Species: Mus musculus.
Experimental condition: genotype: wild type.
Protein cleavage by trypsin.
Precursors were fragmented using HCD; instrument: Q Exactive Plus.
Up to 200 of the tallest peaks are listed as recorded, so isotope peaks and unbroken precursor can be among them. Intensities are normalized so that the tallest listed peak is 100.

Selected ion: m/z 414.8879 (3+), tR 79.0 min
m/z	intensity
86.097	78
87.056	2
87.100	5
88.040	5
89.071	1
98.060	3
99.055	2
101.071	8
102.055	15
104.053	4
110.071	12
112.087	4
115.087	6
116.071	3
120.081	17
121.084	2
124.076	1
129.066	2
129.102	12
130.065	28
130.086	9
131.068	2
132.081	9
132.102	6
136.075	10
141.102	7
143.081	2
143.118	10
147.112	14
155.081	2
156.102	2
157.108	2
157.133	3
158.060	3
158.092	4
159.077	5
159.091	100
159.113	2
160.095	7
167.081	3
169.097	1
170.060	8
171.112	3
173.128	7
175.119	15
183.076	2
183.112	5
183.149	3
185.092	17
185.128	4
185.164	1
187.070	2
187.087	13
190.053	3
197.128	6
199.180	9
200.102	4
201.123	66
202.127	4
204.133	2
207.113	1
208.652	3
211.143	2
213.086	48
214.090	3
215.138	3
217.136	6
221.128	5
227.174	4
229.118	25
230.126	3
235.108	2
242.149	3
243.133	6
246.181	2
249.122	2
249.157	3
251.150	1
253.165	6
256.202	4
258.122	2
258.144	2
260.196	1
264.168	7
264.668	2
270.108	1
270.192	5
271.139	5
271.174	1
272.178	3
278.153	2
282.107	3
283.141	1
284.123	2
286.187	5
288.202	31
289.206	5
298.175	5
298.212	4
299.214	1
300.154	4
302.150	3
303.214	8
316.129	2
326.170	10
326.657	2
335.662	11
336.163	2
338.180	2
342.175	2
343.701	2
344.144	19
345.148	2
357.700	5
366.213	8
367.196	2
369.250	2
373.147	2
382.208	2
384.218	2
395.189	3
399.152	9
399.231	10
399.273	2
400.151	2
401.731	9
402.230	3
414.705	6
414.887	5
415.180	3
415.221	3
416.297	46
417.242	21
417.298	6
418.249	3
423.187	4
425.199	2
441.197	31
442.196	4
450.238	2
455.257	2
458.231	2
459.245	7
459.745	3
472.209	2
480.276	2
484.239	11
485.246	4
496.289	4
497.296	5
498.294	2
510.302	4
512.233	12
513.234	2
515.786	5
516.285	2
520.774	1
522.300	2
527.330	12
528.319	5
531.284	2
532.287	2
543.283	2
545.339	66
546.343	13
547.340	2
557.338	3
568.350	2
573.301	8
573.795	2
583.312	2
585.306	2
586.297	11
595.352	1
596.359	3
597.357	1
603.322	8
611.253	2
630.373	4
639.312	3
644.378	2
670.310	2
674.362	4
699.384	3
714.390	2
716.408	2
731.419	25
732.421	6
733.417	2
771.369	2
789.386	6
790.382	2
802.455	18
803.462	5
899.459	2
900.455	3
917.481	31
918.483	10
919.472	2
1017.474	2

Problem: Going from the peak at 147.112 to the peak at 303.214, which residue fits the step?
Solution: The observed gap, 156.102, agrees with the residue mass of arginine (R), 156.101.

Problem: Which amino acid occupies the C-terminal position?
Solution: K, lysine.

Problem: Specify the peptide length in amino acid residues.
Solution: 10 residues long.

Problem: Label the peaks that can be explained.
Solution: 147.112 -> y1 | 303.214 -> y2 | 208.652 -> y3++ | 545.339 -> y4 | 731.419 -> y5 | 366.213 -> y5++ | 802.455 -> y6 | 401.731 -> y6++ | 917.481 -> y7 | 459.245 -> y7++ | 515.786 -> y8++ | 573.301 -> y9++ | 213.086 -> b2 | 326.170 -> b3 | 441.197 -> b4 | 512.233 -> b5 | 129.102 -> y1-H2O | 130.086 -> y1-NH3 | 286.187 -> y2-NH3 | 399.273 -> y3-NH3 | 527.330 -> y4-H2O | 264.168 -> y4-H2O++ | 714.390 -> y5-NH3 | 357.700 -> y5-NH3++ | 900.455 -> y7-NH3 | 450.238 -> y7-H2O++ | 423.187 -> b4-H2O | 185.092 -> a2 | 298.175 -> a3 | 484.239 -> a5 | 414.887 -> prec+++ | 159.077 -> internal DA-CO | 187.070 -> internal DA | 201.123 -> internal DI-CO | 215.138 -> internal EL-CO | 229.118 -> internal DI | 243.133 -> internal EL | 258.122 -> internal AW | 270.192 -> internal LR | 300.154 -> internal IDA | 316.129 -> internal WE | 344.144 -> internal DID | 373.147 -> internal DAW | 415.180 -> internal DIDA | 86.097 -> L/I immonium | 88.040 -> D immonium | 102.055 -> E immonium | 112.087 -> R-NH3 immonium | 159.091 -> W immonium | 87.100 -> L/I immonium iso1 | 160.095 -> W immonium iso1 | 202.127 -> internal DI-CO iso1 | 214.090 -> b2 iso1 | 264.668 -> y4-H2O++ iso1 | 345.148 -> internal DID iso1 | 402.230 -> y6++ iso1 | 415.221 -> prec+++ iso1 | 442.196 -> b4 iso1 | 459.745 -> y7++ iso1 | 485.246 -> a5 iso1 | 513.234 -> b5 iso1 | 516.285 -> y8++ iso1 | 546.343 -> y4 iso1 | 732.421 -> y5 iso1 | 803.462 -> y6 iso1 | 918.483 -> y7 iso1

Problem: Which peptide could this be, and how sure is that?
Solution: {"PDIDAWELRK": "very high, 99%"}

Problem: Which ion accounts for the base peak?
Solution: The ion at m/z 159.091 is W immonium, corresponding to the immonium ion of tryptophan.